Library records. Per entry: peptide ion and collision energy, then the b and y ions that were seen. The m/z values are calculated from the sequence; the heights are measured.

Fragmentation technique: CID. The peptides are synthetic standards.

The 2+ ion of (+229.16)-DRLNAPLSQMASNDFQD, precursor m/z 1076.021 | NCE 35
345.197 [3%] <b1>, 501.298 [2%] <b2>, 612.849 [6%] <b9²⁺>, 614.382 [2%] <b3>, 678.369 [4%] <b10²⁺>, 713.887 [8%] <b11²⁺>,
725.274 [1%] <y6>, 728.425 [8%] <b4>, 757.403 [4%] <b12²⁺>, 796.311 [2%] <y7>, 799.462 [14%] <b5>, 814.425 [4%] <b13²⁺>,
871.938 [100%] <b14²⁺>, 896.515 [1%] <b6>, 927.351 [2%] <y8>, 945.472 [9%] <b15²⁺>, 1009.599 [28%] <b7>, 1096.631 [4%] <b8>,
1142.442 [1%] <y10>, 1224.690 [8%] <b9>, 1352.579 [6%] <y12>, 1355.730 [8%] <b10>, 1423.616 [2%] <y13>, 1426.767 [10%] <b11>,
1513.799 [3%] <b12>, 1627.842 [1%] <b13>, 1742.869 [2%] <b14>, 1806.844 [5%] <y16>, 1889.938 [1%] <b15>

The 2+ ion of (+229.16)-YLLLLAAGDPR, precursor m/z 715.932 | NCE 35
272.172 [60%] <y2>, 393.234 [1%] <b1>, 506.318 [2%] <b2>, 619.402 [3%] <b3>, 699.378 [1%] <y7>, 732.486 [4%] <b4>,
812.462 [1%] <y8>, 845.570 [6%] <b5>, 916.607 [6%] <b6>, 987.644 [6%] <b7>, 1044.666 [1%] <b8>, 1159.692 [100%] <b9>

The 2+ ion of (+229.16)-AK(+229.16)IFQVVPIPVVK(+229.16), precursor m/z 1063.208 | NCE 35
376.276 [22%] <y1>, 475.344 [21%] <y2>, 573.376 [13%] <b6²⁺>, 574.413 [3%] <y3>, 622.910 [21%] <b7²⁺>, 658.465 [22%] <b2>,
671.465 [100%] <y4>, 727.979 [9%] <b9²⁺>, 771.549 [17%] <b3>, 784.549 [3%] <y5>, 875.573 [2%] <b12²⁺>, 881.602 [77%] <y6>,
913.108 [6%] <y12²⁺>, 918.618 [16%] <b4>, 980.671 [26%] <y7>, 1046.676 [26%] <b5>, 1079.739 [6%] <y8>, 1145.745 [58%] <b6>,
1207.798 [4%] <y9>, 1244.813 [92%] <b7>, 1341.866 [5%] <b8>, 1354.866 [10%] <y10>, 1454.950 [44%] <b9>, 1467.950 [4%] <y11>,
1651.071 [7%] <b11>, 1750.140 [10%] <b12>

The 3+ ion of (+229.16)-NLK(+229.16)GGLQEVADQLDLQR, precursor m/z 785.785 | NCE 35
303.178 [2%] <y2>, 344.213 [5%] <b1>, 407.781 [6%] <b3²⁺>, 416.262 [42%] <y3>, 436.292 [3%] <b4²⁺>, 457.297 [3%] <b2>,
464.803 [12%] <b5²⁺>, 521.345 [19%] <b6²⁺>, 529.285 [3%] <y9²⁺>, 531.289 [7%] <y4>, 585.374 [40%] <b7²⁺>, 593.807 [1%] <y10²⁺>,
644.373 [7%] <y5>, 649.895 [100%] <b8²⁺>, 657.836 [2%] <y11²⁺>, 699.429 [26%] <b9²⁺>, 734.948 [36%] <b10²⁺>, 742.889 [1%] <y13²⁺>,
772.431 [43%] <y6>, 792.461 [29%] <b11²⁺>, 814.555 [3%] <b3>, 856.491 [21%] <b12²⁺>, 871.577 [2%] <b4>, 887.458 [13%] <y7>,
913.033 [15%] <b13²⁺>, 928.598 [2%] <b5>, 950.029 [7%] <y15²⁺>, 958.495 [27%] <y8>, 970.546 [98%] <b14²⁺>, 1006.570 [5%] <y16²⁺>,
1027.088 [4%] <b15²⁺>, 1041.682 [5%] <b6>, 1057.564 [14%] <y9>, 1091.118 [10%] <b16²⁺>, 1169.741 [3%] <b7>, 1186.606 [6%] <y10>,
1298.783 [3%] <b8>, 1314.665 [4%] <y11>, 1427.749 [3%] <y12>, 1484.770 [1%] <y13>, 1541.792 [3%] <y14>

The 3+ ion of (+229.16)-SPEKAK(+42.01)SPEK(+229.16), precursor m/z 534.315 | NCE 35
188.642 [2%] <y1²⁺>, 301.689 [31%] <y3²⁺>, 317.202 [4%] <b1>, 336.200 [3%] <b4²⁺>, 345.205 [14%] <y4²⁺>, 371.718 [5%] <b5²⁺>,
376.276 [22%] <y1>, 414.255 [2%] <b2>, 430.258 [4%] <y5²⁺>, 456.771 [86%] <b6²⁺>, 465.777 [5%] <y6²⁺>, 500.287 [74%] <b7²⁺>,
505.318 [17%] <y2>, 529.824 [2%] <y7²⁺>, 543.298 [5%] <b3>, 548.814 [2%] <b8²⁺>, 594.345 [2%] <y8²⁺>, 602.371 [100%] <y3>,
613.335 [6%] <b9²⁺>, 642.872 [3%] <y9²⁺>, 671.393 [15%] <b4>, 689.403 [79%] <y4>, 742.430 [8%] <b5>, 859.509 [4%] <y5>,
912.535 [9%] <b6>, 930.546 [2%] <y6>, 999.567 [8%] <b7>

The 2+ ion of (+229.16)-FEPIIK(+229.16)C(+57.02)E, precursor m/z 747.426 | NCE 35
308.091 [1%] <y2>, 377.239 [23%] <b1>, 494.789 [1%] <y6²⁺>, 506.281 [68%] <b2>, 559.310 [1%] <y7²⁺>, 593.884 [28%] <b6²⁺>,
603.334 [4%] <b3>, 665.349 [26%] <y3>, 673.899 [27%] <b7²⁺>, 716.418 [38%] <b4>, 778.433 [12%] <y4>, 829.502 [13%] <b5>,
891.517 [4%] <y5>, 988.570 [100%] <y6>, 1117.612 [21%] <y7>

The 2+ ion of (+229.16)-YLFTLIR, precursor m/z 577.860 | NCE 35
175.119 [27%] <y1>, 288.203 [3%] <y2>, 393.234 [33%] <b1>, 401.287 [4%] <y3>, 502.335 [10%] <y4>, 506.318 [28%] <b2>,
649.403 [29%] <y5>, 653.386 [23%] <b3>, 754.434 [58%] <b4>, 762.487 [54%] <y6>, 867.518 [100%] <b5>, 980.602 [52%] <b6>

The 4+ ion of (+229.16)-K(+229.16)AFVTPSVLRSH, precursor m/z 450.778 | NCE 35
156.077 [5%] <y1>, 243.109 [1%] <y2>, 256.651 [5%] <y4²⁺>, 294.218 [1%] <b1²⁺>, 306.185 [5%] <y5²⁺>, 329.736 [8%] <b2²⁺>,
398.227 [32%] <y7²⁺>, 399.210 [13%] <y3>, 403.270 [31%] <b3²⁺>, 452.805 [3%] <b4²⁺>, 503.328 [100%] <b5²⁺>, 512.294 [34%] <y4>,
520.001 [13%] <b10³⁺>, 549.012 [26%] <b11³⁺>, 587.428 [3%] <b1>, 595.371 [21%] <b7²⁺>, 611.362 [13%] <y5>, 644.905 [14%] <b8²⁺>,
698.394 [11%] <y6>, 795.447 [9%] <y7>

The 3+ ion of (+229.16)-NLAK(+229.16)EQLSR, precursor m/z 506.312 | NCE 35
175.119 [18%] <y1>, 188.121 [1%] <y3²⁺>, 262.151 [4%] <y2>, 316.672 [3%] <y5²⁺>, 344.213 [17%] <b1>, 375.235 [5%] <y3>,
443.300 [32%] <b4²⁺>, 457.297 [18%] <b2>, 495.301 [14%] <y6²⁺>, 507.821 [2%] <b5²⁺>, 528.334 [8%] <b3>, 530.819 [23%] <y7²⁺>,
571.850 [100%] <b6²⁺>, 587.361 [28%] <y8²⁺>, 628.392 [38%] <b7²⁺>, 632.336 [5%] <y5>, 671.908 [81%] <b8²⁺>

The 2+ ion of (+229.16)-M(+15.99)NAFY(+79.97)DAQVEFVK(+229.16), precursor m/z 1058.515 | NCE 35
376.276 [44%] <y1>, 377.206 [12%] <b1>, 475.344 [16%] <y2>, 489.795 [4%] <y6²⁺>, 491.249 [8%] <b2>, 562.286 [5%] <b3>,
582.827 [1%] <y8²⁺>, 622.413 [48%] <y3>, 704.342 [1%] <y9²⁺>, 709.354 [7%] <b4>, 751.455 [32%] <y4>, 813.394 [2%] <y11²⁺>,
850.524 [19%] <y5>, 870.416 [5%] <y12²⁺>, 952.384 [12%] <b5>, 978.582 [23%] <y6>, 1049.619 [100%] <y7>, 1067.411 [28%] <b6>,
1138.448 [10%] <b7>, 1164.646 [10%] <y8>, 1266.506 [7%] <b8>, 1365.575 [15%] <b9>, 1407.676 [11%] <y9>, 1494.617 [25%] <b10>,
1554.744 [15%] <y10>, 1625.781 [15%] <y11>, 1641.686 [10%] <b11>, 1739.824 [15%] <y12>, 1740.754 [26%] <b12>

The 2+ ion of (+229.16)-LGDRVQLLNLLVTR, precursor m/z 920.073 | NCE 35
343.254 [6%] <b1>, 375.235 [2%] <y3>, 400.276 [1%] <b2>, 471.311 [2%] <y8²⁺>, 488.319 [2%] <y4>, 515.303 [33%] <b3>,
562.853 [2%] <b8²⁺>, 601.403 [4%] <y5>, 619.875 [18%] <b9²⁺>, 662.925 [100%] <y11²⁺>, 671.404 [7%] <b4>, 676.417 [35%] <b10²⁺>,
715.446 [10%] <y6>, 720.438 [5%] <y12²⁺>, 732.959 [45%] <b11²⁺>, 748.949 [3%] <y13²⁺>, 770.472 [3%] <b5>, 782.493 [30%] <b12²⁺>,
828.530 [5%] <y7>, 833.017 [20%] <b13²⁺>, 898.531 [35%] <b6>, 941.614 [7%] <y8>, 1011.615 [2%] <b7>, 1069.673 [9%] <y9>,
1124.699 [5%] <b8>, 1168.741 [18%] <y10>, 1238.742 [5%] <b9>, 1324.842 [16%] <y11>, 1351.826 [7%] <b10>, 1464.910 [9%] <b11>,
1496.891 [1%] <y13>, 1563.978 [7%] <b12>, 1665.026 [17%] <b13>

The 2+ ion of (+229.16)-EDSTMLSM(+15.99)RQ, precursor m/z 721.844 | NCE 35
474.240 [100%] <b2>, 648.810 [50%] <b9²⁺>, 793.360 [17%] <b5>, 906.444 [50%] <b6>, 969.449 [50%] <y8>

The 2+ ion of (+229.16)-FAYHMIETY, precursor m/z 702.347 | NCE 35
283.129 [3%] <y2>, 374.703 [26%] <b4²⁺>, 412.171 [2%] <y3>, 440.223 [32%] <b5²⁺>, 448.276 [2%] <b2>, 496.765 [32%] <b6²⁺>,
525.255 [1%] <y4>, 561.286 [100%] <b7²⁺>, 611.339 [53%] <b3>, 656.296 [2%] <y5>, 748.398 [15%] <b4>, 793.355 [3%] <y6>,
879.438 [17%] <b5>, 992.523 [18%] <b6>, 1121.565 [4%] <b7>